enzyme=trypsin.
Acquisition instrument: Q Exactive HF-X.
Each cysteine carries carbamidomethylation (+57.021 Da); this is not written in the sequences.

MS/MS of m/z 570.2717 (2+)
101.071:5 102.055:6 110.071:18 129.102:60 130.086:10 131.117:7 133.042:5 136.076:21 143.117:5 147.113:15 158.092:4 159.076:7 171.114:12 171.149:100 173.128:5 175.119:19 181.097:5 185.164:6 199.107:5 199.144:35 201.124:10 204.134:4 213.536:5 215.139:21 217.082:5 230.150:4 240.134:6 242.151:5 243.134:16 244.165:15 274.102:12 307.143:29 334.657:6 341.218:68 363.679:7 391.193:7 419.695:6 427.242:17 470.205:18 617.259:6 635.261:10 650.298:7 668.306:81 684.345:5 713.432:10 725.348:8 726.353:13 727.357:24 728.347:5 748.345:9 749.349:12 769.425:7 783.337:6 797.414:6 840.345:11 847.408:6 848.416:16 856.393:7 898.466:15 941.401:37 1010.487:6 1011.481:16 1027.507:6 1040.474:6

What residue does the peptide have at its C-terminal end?
K (lysine).

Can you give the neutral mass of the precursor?
Applying (m/z − 1.00728) × 2 yields 1138.529 Da.

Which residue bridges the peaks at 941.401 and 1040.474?
Observed 99.073, residue mass 99.068, matched to valine (V).

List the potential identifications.
VVTGDPTYCK
Confidence: confident

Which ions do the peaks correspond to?
y1-H2O 129.102, y1-NH3 130.086, Imm-C(cam) 133.042, Imm-Y 136.076, y1 147.113, int TG 159.076, int PT-CO 171.114, a2 171.149, int VT-CO 173.128, int PT-H2O 181.097, int PT 199.107, b2 199.144, int VT 201.124, int TGD 274.102, y2 307.143, y5(2+) 334.657, y3 470.205, y5-H2O 650.298, y5 668.306, y6 783.337, y8 941.401, y9 1040.474